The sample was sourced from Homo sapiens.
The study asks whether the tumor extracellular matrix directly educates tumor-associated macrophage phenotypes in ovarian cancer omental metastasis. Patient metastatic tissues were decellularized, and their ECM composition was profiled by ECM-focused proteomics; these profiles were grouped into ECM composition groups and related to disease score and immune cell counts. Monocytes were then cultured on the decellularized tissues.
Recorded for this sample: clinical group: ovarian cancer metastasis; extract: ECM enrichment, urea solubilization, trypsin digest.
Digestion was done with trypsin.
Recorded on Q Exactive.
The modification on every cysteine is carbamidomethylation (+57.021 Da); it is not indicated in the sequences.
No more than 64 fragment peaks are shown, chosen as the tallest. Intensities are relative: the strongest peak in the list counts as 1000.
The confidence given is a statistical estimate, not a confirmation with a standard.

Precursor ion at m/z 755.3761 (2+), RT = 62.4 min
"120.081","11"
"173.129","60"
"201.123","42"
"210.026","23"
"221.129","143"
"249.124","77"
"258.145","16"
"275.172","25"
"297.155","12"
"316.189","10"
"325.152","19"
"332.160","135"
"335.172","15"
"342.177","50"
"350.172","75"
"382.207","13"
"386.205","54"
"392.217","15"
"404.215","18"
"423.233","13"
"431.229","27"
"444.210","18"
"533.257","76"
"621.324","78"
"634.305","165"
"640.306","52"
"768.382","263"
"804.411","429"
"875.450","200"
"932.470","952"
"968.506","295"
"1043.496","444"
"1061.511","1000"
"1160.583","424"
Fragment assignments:
mz,ion
275.172,y2 +QK
404.215,y3 +E
533.257,y4 +E
634.305,y5 +T
804.411,y7 +GL
875.450,y8 +A
932.470,y9 +G
1061.511,y10 +E
1160.583,y11 +V
249.124,b2 +TF
350.172,b3 +T
258.145,y2-NH3
386.205,y3-H2O
1043.496,y10-H2O
332.160,b3-H2O
431.229,b4-H2O
221.129,a2
173.129,TV-CO internal
201.123,TV internal
120.081,F immonium
Best candidate: TFTVEGAGLTEEQK
Probability correct: 99%
Modified residues: none
Intensity explained: 83%
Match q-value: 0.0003
Protein match: Protein-glutamine gamma-glutamyltransferase 2 (TGM2, P21980)
Species: Homo sapiens
Neutral mass: 1508.738 Da